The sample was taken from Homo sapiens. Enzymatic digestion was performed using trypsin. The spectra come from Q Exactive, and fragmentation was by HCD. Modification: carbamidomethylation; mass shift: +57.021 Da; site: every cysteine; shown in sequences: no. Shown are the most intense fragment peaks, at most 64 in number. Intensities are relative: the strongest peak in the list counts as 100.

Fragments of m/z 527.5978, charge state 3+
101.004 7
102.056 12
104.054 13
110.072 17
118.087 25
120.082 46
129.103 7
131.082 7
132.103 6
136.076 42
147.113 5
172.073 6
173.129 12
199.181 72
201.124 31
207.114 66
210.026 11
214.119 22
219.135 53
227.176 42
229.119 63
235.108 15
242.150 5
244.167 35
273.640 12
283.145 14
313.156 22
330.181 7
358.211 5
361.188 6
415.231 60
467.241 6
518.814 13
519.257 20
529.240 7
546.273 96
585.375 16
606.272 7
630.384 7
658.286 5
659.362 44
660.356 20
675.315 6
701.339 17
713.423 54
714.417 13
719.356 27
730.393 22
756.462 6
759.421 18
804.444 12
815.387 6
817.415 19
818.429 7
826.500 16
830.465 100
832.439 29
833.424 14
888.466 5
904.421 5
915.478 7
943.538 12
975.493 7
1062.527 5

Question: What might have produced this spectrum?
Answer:
1) SFGNLSSASAIMGNPK | 0.99

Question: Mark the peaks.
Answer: y1 at 147.113 | y2 at 244.167 | y3 at 358.211 | y4 at 415.231 | y5 at 546.273 | y5(2+) at 273.640 | y6 at 659.362 | y6(2+) at 330.181 | y7 at 730.393 | y8 at 817.415 | y9 at 888.466 | y10 at 975.493 | y11 at 1062.527 | b2 at 235.108 | b5 at 519.257 | y1-H2O at 129.103 | y5-NH3 at 529.240 | b7-H2O at 675.315 | b10-H2O at 904.421 | a2 at 207.114 | imm(M) at 104.054 | imm(F) at 120.082